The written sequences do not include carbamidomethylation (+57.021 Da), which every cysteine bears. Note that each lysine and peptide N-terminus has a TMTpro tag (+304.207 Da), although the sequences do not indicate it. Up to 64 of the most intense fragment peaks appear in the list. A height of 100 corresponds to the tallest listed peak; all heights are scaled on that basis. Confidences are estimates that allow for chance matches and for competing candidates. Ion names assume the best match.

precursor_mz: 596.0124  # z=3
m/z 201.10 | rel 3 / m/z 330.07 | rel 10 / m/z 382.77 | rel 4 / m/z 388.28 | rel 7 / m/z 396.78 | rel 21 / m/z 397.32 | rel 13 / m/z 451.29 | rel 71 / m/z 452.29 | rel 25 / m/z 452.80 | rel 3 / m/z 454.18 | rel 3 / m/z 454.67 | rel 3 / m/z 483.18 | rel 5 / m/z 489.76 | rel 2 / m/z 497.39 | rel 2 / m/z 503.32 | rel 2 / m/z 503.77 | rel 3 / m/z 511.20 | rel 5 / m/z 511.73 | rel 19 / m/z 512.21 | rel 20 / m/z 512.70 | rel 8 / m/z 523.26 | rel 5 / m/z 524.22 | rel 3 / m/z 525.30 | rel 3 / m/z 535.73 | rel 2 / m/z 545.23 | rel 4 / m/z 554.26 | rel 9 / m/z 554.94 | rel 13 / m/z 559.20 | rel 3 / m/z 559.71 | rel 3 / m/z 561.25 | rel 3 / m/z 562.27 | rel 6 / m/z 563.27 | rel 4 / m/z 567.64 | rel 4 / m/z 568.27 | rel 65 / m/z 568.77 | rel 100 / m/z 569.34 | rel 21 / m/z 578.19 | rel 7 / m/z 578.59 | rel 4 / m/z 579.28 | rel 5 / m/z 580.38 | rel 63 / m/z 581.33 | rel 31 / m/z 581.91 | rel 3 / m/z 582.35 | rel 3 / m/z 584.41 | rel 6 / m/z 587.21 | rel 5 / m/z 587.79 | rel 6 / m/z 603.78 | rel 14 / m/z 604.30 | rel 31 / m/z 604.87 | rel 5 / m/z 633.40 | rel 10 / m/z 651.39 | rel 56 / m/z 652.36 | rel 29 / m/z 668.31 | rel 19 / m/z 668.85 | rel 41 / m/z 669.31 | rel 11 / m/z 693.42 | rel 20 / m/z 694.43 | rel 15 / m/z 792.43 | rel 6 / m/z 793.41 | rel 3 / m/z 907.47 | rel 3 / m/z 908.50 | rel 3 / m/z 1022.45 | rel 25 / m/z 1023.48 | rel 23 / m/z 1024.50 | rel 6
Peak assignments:
* 451.29 = y1 +K
* 580.38 = y2 +E
* 651.39 = y3 +A
* 382.77 = y4²⁺ +I
* 523.26 = b2 +FA
* 693.42 = b4 +AV
* 792.43 = b5 +V
* 396.78 = b5²⁺
* 907.47 = b6 +D
* 1022.45 = b7 +D
* 512.21 = b7²⁺
* 568.77 = b8²⁺ +I
* 604.30 = b9²⁺ +A
* 668.85 = b10²⁺ +E
* 633.40 = y3-H2O
* 581.33 = y2 13C
* 652.36 = y3 13C
* 793.41 = b5 13C
Candidates, best first:
  FAAVVDDIAEK, 99%
Chemical formula: C69[13C]14H134N14[15N]4O24
Calculated mass: 1785.0169 Da
Explained intensity: 58%
Source protein: Protein translocase subunit SecA (secA, A0A291Q9L4)
Residues: 433-443
Protein's organism: Streptomyces formicae
Order taken from the database: F1-A2, A3-V4

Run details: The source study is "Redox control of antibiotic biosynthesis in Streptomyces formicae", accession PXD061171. Source organism: Streptomyces formicae. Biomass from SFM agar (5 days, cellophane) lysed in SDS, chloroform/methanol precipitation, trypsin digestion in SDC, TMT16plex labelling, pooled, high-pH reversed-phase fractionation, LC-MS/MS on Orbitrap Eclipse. Proteolytic enzyme: trypsin. Spectra were acquired by CID fragmentation; the instrument was Orbitrap Eclipse. Fragment tolerance: 0.5 m/z.